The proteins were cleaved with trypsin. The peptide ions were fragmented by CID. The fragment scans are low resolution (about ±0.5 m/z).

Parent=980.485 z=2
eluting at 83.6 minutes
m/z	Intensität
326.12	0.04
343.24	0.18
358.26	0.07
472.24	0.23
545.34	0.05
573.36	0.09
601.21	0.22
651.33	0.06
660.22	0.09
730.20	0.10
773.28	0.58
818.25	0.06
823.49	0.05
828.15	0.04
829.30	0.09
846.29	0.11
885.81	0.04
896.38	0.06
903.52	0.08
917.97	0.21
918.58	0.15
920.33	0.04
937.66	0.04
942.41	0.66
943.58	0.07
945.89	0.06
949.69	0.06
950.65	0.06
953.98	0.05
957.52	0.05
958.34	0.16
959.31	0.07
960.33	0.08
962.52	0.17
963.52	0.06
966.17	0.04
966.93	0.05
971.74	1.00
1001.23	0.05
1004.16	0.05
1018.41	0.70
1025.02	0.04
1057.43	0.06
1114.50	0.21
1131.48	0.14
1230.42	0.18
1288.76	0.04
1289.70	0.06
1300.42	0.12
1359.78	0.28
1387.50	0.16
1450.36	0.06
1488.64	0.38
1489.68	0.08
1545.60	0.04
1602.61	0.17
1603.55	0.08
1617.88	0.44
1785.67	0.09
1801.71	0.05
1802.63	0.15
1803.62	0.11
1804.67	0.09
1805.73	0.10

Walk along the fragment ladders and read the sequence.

The precursor ion (m/z 980.485, charge 2+) has a neutral mass of 1958.955 Da.

From the C-terminus, the y series, with water plus one proton (19.018) as its origin:
y ion 343.24: +324.22 = residues left unassigned
y ion 601.21: +257.97 = tentatively E + E
y ion 730.20: +128.99 = E
y ion 942.41: +212.21 = possibly D + P, or L/I + V
y ion 1057.43: +115.02 = D
y ion 1114.50: +57.07 = G
y ion 1300.42: +185.92 = W
y ion 1387.50: +87.08 = S
y ion 1488.64: +101.14 = T
y ion 1602.61: +113.97 = N
Remaining mass between the last y ion and MH+: 357.35 = Q with the terminal +229.16

Reading the b ions from the N-terminus, with a proton (1.007) as the start:
b1 358.26: +357.25 = Q with the terminal +229.16
b3 573.36: +215.10 = possibly N + T, or Q + S
b4 660.22: +86.86 = S
b5 846.29: +186.07 = W
b6 903.52: +57.23 = G
b7 1018.41: +114.89 = D
b8 1131.48: +113.07 = L/I
b9 1230.42: +98.94 = V
b10 1359.78: +129.36 = E
b12 1617.88: +258.10 = tentatively E + E
b14 1785.67: +167.79 = possibly A + P
The last b ion falls 156.28 short of MH+ minus water, which corresponds to R

Reading, N- to C-terminus: [TMT6plex]-QNTSWGDLVE<gap 258.10><gap 167.79>R (unresolved stretches are given as masses). Each L may be isoleucine.

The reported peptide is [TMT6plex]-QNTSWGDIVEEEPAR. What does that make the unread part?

EE accounts for the 258.10 gap (calc. 258.085).
PA accounts for the 167.79 gap (calc. 168.090).
Total: 1958.954 Da calculated, 1958.955 Da from the precursor.

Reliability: 99%
Peak labels: y3-17 = 326.12; y3 = 343.24; b1 = 358.26; b2 or y4 = 472.24; a3 = 545.34; b3 = 573.36; y5 = 601.21; b4 = 660.22; y6 = 730.20; a5 = 818.25; b5-18 = 828.15; y7 or b5-17 = 829.30; b5 = 846.29; b6 = 903.52; y8 = 942.41; y8 isotope = 943.58; precursor-18^2+ = 971.74; b7-17 = 1001.23; b7 = 1018.41; y9 = 1057.43; y10 = 1114.50; b8 = 1131.48; b9 = 1230.42; y11 = 1300.42; b10 = 1359.78; y12 = 1387.50; y13 = 1488.64; y13 isotope = 1489.68; y14 = 1602.61; y14 isotope = 1603.55; b12 = 1617.88; b14 = 1785.67